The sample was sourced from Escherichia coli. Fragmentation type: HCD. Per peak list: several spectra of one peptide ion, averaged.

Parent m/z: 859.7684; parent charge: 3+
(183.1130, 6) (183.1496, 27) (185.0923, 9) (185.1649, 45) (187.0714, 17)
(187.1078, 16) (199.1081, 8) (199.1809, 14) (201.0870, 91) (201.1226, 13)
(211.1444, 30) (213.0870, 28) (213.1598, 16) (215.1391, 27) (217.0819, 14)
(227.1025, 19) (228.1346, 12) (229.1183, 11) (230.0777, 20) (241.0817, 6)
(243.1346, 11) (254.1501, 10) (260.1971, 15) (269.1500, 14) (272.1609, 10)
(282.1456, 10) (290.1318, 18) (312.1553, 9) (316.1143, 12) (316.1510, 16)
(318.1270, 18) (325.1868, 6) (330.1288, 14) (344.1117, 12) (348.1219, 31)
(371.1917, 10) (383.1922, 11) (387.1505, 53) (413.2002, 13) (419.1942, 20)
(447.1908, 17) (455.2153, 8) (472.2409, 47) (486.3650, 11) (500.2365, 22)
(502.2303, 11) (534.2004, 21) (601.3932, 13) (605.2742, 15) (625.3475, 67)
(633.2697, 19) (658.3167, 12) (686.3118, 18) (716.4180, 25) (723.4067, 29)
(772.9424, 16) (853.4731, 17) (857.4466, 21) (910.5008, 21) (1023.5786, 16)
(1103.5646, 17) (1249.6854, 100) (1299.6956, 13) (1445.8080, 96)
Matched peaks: internal EG = 187.0714 | internal PE-CO = 199.1081 | b2 = 201.0870 | internal DL-CO = 201.1226 | internal EL-CO = 215.1391 | internal TD = 217.0819 | internal PE = 227.1025 | internal DL = 229.1183 | internal EL = 243.1346 | y2 = 260.1971 | internal WM-CO = 290.1318 | internal DVP = 312.1553 | internal EEG = 316.1143 | internal TDV = 316.1510 | internal WM = 318.1270 | b3 = 330.1288 | internal MTD = 348.1219 | b4 = 387.1505 | internal TDVP = 413.2002 | internal MTDV = 447.1908 | a5 = 472.2409 | y4 = 486.3650 | b5 = 500.2365 | internal WMTD = 534.2004 | y5 = 601.3932 | y11²⁺ = 625.3475 | a6 = 658.3167 | b6 = 686.3118 | y6 = 716.4180 | y13²⁺ = 723.4067 | y14²⁺ = 772.9424 | y7 = 853.4731 | y8 = 910.5008 | y9 = 1023.5786 | y11 = 1249.6854 | y13 = 1445.8080
Best match: AEEGIWMTDVPVPELGHN[+0.9840]DLLIK
How sure: 99%
Competing matches: none found
Share of listed intensity explained: 69%
Cleavages seen: 15 of 22
Order taken from the database: A1-E2, M7-D9, P11-V12, P13-E14, I22-K23